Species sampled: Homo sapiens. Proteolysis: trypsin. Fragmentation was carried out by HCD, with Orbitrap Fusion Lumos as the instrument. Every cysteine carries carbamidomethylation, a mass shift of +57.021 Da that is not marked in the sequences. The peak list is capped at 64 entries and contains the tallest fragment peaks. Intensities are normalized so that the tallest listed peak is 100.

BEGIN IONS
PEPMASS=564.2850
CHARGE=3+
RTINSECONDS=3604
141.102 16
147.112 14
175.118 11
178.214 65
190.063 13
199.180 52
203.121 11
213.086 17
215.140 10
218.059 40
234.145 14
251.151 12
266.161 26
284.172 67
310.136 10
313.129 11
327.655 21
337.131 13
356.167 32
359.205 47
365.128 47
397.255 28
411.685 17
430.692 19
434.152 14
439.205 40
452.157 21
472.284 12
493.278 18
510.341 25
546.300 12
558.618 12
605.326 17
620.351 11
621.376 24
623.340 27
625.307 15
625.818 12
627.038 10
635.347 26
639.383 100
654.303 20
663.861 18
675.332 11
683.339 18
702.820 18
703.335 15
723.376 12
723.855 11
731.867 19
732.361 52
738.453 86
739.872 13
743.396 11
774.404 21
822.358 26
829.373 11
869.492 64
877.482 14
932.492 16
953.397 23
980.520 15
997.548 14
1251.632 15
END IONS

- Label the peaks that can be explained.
  147.112 y1
284.172 y2
397.255 y3
510.341 y4
639.383 y5
738.453 y6
869.492 y7
997.548 y8
620.351 y9^2
663.861 y10^2
218.059 b2
365.128 b3
452.157 b4
822.358 b6
411.685 b6^2
953.397 b7
266.161 y2-H2O
621.376 y5-H2O
980.520 y8-NH3
434.152 b4-H2O
190.063 a2
337.131 a3
558.618 precursor-NH3^3
251.151 internal LH
493.278 internal EILH

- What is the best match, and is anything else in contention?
  CGFSK[+114.0429]QMVEILHK
Posterior probability: 0.99

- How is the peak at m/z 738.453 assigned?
  mz=738.453; ion=y6; description=the last 6 residues (VEILHK), charge 1+